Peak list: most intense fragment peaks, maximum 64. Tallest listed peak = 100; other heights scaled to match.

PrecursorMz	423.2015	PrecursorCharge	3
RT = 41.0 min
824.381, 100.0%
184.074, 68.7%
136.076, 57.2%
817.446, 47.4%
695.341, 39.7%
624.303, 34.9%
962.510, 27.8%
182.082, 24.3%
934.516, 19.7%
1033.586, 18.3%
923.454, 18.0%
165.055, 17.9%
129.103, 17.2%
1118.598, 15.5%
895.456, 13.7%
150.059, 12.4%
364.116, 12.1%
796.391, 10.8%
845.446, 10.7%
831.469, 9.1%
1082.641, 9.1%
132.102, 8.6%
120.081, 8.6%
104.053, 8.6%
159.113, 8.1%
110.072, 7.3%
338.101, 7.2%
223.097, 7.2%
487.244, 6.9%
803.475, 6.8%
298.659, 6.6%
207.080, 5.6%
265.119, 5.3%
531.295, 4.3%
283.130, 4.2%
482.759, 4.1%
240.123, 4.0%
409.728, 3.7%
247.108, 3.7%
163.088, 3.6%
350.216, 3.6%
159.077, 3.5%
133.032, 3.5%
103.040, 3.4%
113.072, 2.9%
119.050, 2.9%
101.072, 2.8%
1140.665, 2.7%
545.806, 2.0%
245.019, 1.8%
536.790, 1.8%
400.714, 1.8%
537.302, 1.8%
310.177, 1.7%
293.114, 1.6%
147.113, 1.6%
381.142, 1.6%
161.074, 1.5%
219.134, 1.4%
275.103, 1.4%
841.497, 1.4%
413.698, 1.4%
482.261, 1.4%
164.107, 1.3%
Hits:
1) RAMQHAEVYY | very strong, 99%
Chemical formula: C56H82N16O16S
Monoisotopic mass: 1266.5815 Da
Mass error: +0.9 ppm
Cleavages seen: 6 of 9
Residues whose order the peaks leave open: R1-Q4
Marked peaks:
824.381, 100.0% <b7>
184.074, 68.7% <none>
136.076, 57.2% <imm. Y>
817.446, 47.4% <none>
695.341, 39.7% <b6>
624.303, 34.9% <b5>
962.510, 27.8% <none>
182.082, 24.3% <y1>
934.516, 19.7% <none>
1033.586, 18.3% <none>
923.454, 18.0% <b8>
165.055, 17.9% <none>
129.103, 17.2% <none>
1118.598, 15.5% <none>
895.456, 13.7% <a8>
150.059, 12.4% <none>
364.116, 12.1% <none>
796.391, 10.8% <a7>
845.446, 10.7% <none>
831.469, 9.1% <none>
1082.641, 9.1% <none>
132.102, 8.6% <none>
120.081, 8.6% <none>
104.053, 8.6% <imm. M>
159.113, 8.1% <none>
110.072, 7.3% <imm. H>
338.101, 7.2% <none>
223.097, 7.2% <none>
487.244, 6.9% <b4>
803.475, 6.8% <none>
298.659, 6.6% <none>
207.080, 5.6% <none>
265.119, 5.3% <none>
531.295, 4.3% <none>
283.130, 4.2% <none>
482.759, 4.1% <none>
240.123, 4.0% <none>
409.728, 3.7% <none>
247.108, 3.7% <none>
163.088, 3.6% <none>
350.216, 3.6% <none>
159.077, 3.5% <none>
133.032, 3.5% <none>
103.040, 3.4% <none>
113.072, 2.9% <none>
119.050, 2.9% <none>
101.072, 2.8% <imm. Q>
1140.665, 2.7% <none>
545.806, 2.0% <none>
245.019, 1.8% <none>
536.790, 1.8% <none>
400.714, 1.8% <none>
537.302, 1.8% <none>
310.177, 1.7% <none>
293.114, 1.6% <none>
147.113, 1.6% <none>
381.142, 1.6% <none>
161.074, 1.5% <none>
219.134, 1.4% <none>
275.103, 1.4% <none>
841.497, 1.4% <none>
413.698, 1.4% <none>
482.261, 1.4% <none>
164.107, 1.3% <none>

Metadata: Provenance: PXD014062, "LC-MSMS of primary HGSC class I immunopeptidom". The sample analysed here came from Homo sapiens. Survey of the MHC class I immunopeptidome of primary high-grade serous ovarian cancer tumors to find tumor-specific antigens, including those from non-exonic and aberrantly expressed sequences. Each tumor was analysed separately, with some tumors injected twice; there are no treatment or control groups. Sample conditions: material: ovarian tumor tissue; clinical group: high-grade serous ovarian carcinoma; extract: MHC class I immunoprecipitated peptides (W6/32). No protease was added before measurement. The instrument was Q Exactive HF.